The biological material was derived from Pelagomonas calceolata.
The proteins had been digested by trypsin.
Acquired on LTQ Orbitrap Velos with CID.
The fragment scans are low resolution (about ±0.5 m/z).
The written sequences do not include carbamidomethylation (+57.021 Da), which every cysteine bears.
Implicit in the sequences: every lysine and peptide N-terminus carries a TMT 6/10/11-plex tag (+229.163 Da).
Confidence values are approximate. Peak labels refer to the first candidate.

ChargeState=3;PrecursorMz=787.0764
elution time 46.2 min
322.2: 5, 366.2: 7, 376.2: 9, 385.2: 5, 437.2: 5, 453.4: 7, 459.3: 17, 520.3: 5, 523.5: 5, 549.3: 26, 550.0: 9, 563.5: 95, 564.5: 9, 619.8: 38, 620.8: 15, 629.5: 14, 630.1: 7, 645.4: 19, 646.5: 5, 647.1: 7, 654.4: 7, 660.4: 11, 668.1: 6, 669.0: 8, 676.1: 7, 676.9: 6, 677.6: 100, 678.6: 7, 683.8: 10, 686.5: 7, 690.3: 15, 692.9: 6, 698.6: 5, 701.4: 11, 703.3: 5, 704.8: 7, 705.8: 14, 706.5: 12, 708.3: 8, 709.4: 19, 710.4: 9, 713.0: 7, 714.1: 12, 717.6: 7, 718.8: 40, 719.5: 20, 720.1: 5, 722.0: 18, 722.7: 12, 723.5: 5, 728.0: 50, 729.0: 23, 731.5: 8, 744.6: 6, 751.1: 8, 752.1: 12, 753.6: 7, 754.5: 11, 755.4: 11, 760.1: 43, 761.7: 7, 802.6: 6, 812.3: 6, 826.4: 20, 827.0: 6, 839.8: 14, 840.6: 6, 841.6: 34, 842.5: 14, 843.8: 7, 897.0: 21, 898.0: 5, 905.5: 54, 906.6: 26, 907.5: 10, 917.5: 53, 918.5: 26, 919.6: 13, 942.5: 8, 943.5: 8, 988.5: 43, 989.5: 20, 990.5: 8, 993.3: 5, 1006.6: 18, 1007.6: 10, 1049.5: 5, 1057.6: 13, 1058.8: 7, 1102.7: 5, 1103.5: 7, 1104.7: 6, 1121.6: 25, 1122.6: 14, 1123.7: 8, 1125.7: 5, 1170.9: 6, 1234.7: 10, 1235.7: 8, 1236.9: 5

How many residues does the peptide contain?
It has 17 residues.

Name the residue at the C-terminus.
Residue: lysine (K).

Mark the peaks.
y1 376.2 | y3 709.4 | y5 905.5 | y6 1006.6 | y7 1121.6 | y8 1234.7 | y9++ 686.5 | y10++ 722.0 | b4 660.4 | b5 731.5 | b7 917.5 | b8 988.5 | b9 1125.7 | b9++ 563.5 | b10++ 619.8 | b11++ 677.6 | b12++ 728.0 | b14++ 826.4 | y13-H2O++ 841.6 | b12-H2O++ 718.8 | y3 isotope 710.4 | y5 isotope 906.6 | b7 isotope 918.5 | y6 isotope 1007.6 | y7 isotope 1122.6 | y8 isotope 1235.7

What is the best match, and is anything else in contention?
#1 TTNNAADAHLDTPVWM[Oxidation]K: near certain

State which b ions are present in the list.
b4, b5, b7, b8, b9, b10, b11, b12 and b14.

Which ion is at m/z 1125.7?
m/z 1125.7, ion b9, the first 9 residues (TTNNAADAH), charge 1+.

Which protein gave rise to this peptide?
Uncharacterized protein (PCAL00307_LOCUS10321, A0A7S3ZV04), residues 136 to 152; number of other genes with the same peptide: 1.